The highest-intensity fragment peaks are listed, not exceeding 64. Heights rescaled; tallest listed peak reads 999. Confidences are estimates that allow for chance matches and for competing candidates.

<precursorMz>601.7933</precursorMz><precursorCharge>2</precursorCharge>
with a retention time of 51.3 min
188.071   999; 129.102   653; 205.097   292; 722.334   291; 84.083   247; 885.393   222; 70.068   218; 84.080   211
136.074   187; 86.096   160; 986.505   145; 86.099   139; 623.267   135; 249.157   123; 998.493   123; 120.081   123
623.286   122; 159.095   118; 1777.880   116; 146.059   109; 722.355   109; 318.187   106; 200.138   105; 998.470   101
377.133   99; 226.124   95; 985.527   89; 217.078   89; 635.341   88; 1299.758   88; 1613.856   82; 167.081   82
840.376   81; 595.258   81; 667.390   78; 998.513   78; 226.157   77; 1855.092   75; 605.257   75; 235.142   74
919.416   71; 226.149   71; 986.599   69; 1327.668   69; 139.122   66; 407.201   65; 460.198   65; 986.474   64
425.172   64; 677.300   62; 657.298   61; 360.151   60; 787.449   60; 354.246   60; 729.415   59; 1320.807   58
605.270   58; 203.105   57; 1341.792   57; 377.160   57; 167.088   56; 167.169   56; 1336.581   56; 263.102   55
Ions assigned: 84.080 [K-NH3 immonium], 86.096 [L/I immonium], 136.074 [Y immonium], 205.097 [y1], 217.078 [b2], 318.187 [y2], 460.198 [b4], 605.257 [b5-H2O], 623.267 [b5], 722.334 [b6], 885.393 [b7], 986.505 [y7], 998.493 [b8]
Possible sequences: {"SEDKYVYIW": "99%"}
Modifications: none; Elemental formula: C58H79N11O17; Calculated monoisotopic mass: 1201.5655 Da; Precursor error: +5.4 ppm; Cleavages seen: 6 of 8; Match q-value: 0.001; Protein: WD repeat-containing protein 44 (WDR44, Q5JSH3); Species: Homo sapiens; Order not fixed by the main ion series: S1-E2, D3-K4

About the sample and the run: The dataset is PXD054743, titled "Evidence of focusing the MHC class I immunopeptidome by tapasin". The sample material stems from Homo sapiens. The study asks whether the peptide-editing chaperone tapasin focuses the MHC class I peptide repertoire toward high-affinity ligands. MHC class I peptides were eluted from 721.220 cells engineered to express tapasin and one of three closely related allomorphs: HLA-B*44:02 (tapasin dependent), HLA-B*44:05 (tapasin independent) or HLA-B*44:05 W147A (tapasin dependent). The peptides of each line were fractionated into pools and analysed by mass spectrometry. Conditions of this sample: strain: LCL 721.220; material: B-lymphoblast cell line; genotype: HLA-B*44:02 with tapasin; extract: MHC class I immunoaffinity purified peptides, acid eluted; fraction: 6. A protease was not used on the sample before the peptides were measured. Instrument: TripleTOF 5600.